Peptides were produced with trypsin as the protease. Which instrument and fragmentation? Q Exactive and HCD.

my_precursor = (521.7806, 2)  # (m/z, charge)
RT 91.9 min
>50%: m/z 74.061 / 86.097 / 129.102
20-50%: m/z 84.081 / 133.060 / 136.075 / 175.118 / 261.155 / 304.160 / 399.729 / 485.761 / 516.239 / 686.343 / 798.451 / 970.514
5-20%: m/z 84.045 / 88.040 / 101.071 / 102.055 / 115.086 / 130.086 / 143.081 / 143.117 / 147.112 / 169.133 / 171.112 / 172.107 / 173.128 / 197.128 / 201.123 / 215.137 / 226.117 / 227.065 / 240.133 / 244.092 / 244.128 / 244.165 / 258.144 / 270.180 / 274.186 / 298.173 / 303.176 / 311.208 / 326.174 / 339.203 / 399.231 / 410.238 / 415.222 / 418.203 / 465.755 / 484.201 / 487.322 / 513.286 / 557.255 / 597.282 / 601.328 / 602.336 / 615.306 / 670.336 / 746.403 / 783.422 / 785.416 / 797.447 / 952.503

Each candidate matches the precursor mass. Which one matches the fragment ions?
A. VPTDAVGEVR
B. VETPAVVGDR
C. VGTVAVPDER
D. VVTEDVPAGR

Selected: C, VGTVAVPDER. b and y ions matched in the spectrum: 4 for A, 1 for B, 7 for C and 2 for D.

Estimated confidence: confident
Fragment annotation: imm(T) (74.061); a2 (129.102); y6 (686.343); y2 (304.160); y4 (516.239); y1 (175.118); y5 (615.306); b3-18 (240.133); b3 (258.144); imm(E-18) (84.045); imm(D) (88.040); b5-18 (410.238); y7 (785.416); internal VAV (270.180); imm(E) (102.055); b4-18 (339.203)